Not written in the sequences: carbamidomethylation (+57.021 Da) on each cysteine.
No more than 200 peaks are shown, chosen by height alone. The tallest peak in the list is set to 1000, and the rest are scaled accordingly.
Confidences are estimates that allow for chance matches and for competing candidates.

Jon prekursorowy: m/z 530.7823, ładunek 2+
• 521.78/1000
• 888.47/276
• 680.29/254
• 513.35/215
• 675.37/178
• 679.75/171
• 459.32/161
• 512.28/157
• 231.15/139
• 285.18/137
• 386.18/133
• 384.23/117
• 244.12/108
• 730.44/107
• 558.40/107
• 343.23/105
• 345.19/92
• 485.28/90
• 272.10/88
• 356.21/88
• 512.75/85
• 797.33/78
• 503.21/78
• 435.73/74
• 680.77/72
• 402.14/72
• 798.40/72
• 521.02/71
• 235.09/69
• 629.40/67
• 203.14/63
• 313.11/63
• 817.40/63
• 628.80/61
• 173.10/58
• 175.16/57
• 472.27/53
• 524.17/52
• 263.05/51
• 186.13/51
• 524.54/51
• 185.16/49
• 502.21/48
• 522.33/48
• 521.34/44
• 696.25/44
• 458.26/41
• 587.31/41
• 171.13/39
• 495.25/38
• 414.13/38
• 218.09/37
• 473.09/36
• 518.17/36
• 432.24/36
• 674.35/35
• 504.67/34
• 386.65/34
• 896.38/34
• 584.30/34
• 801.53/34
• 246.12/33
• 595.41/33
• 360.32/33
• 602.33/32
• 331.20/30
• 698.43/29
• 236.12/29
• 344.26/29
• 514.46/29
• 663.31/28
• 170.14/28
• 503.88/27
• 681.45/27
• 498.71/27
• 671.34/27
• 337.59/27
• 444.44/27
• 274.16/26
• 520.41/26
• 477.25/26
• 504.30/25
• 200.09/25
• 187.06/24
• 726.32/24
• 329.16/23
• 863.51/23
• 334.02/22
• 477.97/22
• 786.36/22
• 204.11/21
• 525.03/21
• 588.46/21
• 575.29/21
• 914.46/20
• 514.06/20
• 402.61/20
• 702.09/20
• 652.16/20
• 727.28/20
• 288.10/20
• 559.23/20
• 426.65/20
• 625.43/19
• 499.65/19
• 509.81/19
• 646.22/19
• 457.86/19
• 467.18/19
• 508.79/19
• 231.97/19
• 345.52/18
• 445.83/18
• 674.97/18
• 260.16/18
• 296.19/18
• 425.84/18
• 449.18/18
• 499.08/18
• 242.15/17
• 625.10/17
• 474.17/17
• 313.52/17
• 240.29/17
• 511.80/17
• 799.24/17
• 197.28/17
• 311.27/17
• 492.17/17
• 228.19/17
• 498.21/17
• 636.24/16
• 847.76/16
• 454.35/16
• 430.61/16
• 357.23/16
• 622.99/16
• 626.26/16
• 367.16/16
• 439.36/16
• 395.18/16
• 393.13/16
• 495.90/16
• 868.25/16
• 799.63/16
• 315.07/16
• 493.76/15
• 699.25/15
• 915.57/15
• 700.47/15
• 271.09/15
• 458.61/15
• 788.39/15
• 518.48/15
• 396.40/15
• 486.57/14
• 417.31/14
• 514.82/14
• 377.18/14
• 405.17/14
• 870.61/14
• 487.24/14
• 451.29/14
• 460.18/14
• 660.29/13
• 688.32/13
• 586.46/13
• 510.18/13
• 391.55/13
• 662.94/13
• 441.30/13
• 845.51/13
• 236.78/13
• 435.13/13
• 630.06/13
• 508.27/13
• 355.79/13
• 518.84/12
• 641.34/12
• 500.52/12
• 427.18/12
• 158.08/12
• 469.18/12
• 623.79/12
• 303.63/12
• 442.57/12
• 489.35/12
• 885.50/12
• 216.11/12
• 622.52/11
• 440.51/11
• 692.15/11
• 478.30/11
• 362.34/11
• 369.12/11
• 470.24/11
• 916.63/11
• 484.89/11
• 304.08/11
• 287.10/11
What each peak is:
- y2 +PK, 244.12
- y3 +T, 345.19
- y4 +G, 402.14
- y5 +G, 459.32
- y6 +V, 558.40
- y7 +A, 629.40
- y8 +T, 730.44
- y9 +A, 801.53
- y10 +S, 888.47
- b2 +TA, 173.10
- b4 +SA, 331.20
- b5 +T, 432.24
- b6 +A, 503.21
- b7 +V, 602.33
- b10 +GGT, 817.40
- b11 +P, 914.46
- y4-H2O, 384.23
- b4-H2O, 313.11
- b5-H2O, 414.13
- b6-H2O, 485.28
- b7-H2O, 584.30
- b9-H2O, 698.43
- p-H2O²⁺, 521.78
- y5 iso1, 460.18
- y6 iso1, 559.23
- b9-H2O iso1, 699.25
- b11 iso1, 915.57
Proposed sequence: TASATAVGGTPK
P(correct): 99%
Chemical formula: C44H77N13O17
Calculated mass: 1059.5560 Da
Mass error: -5.6 ppm
Bonds covered: 10 of 11
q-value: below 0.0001
Protein: Arf-GAP domain-containing protein (AB1Y20_011193, A0AB34IL59)
Measured neutral mass: 1059.550 Da
Residues whose order the peaks leave open: T1-A2

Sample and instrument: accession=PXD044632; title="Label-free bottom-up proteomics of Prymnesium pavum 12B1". Organism: Prymnesium parvum. Recorded for this sample: strain: 12B1; material: lyophilized cell pellet; extract: tryptic peptides (urea/SDS lysate). Proteins were subjected to digestion with trypsin. Precursors were fragmented using CID; instrument: Orbitrap Fusion. Expect fragment mass errors of up to 0.5 m/z.